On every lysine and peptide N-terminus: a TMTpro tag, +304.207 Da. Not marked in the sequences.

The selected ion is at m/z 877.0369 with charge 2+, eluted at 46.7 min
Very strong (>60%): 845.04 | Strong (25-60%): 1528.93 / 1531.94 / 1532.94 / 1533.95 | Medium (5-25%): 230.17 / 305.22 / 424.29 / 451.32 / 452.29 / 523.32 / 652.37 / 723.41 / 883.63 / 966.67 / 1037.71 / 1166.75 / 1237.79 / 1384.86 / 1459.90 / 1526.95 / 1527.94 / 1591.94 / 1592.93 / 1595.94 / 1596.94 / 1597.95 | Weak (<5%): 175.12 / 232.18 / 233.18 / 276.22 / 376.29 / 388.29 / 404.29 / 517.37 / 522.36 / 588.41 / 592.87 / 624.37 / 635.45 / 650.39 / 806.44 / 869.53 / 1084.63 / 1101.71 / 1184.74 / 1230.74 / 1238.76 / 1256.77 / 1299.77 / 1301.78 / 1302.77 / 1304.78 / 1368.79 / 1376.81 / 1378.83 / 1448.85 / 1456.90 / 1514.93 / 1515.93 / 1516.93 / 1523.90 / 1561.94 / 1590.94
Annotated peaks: 845.04 [parent-CH4SO++]; 452.29 [b1]; 451.32 [y1]; 652.37 [b3]; 305.22 [tag ion]; 1237.79 [y6-CH4SO]; 723.41 [b4]; 1037.71 [y4-CH4SO]; 424.29 [a1]; 883.63 [y2]; 966.67 [y3-CH4SO]; 523.32 [b2]; 1166.75 [y5-CH4SO]; 806.44 [b5-CH4SO]; 1238.76 [b6-CH4SO]; 1301.78 [y6]; 624.37 [a3]; 1230.74 [y5]; 1101.71 [y4]
Proposed peptides:
1. FAEAM[Oxidation]KK	90%
Mods: oxidation on M5; Theoretical neutral mass: 1752.0426 Da; Precursor mass error: +9.5 ppm; Intensity explained: 37%; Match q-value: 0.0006; Source protein: Succinate-semialdehyde dehydrogenase, mitochondrial (Aldh5a1, Q8BWF0); Residues: 348-354; Organism: Mus musculus; Observed mass: 1752.059 Da; Order not shown by the fragments: none

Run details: Organism: Mus musculus. Recorded for this sample: run type: fraction series; material: neocortex; fraction: basic pH fraction 20. The protease here was trypsin. Acquisition details: instrument Orbitrap Exploris 480, fragmentation HCD.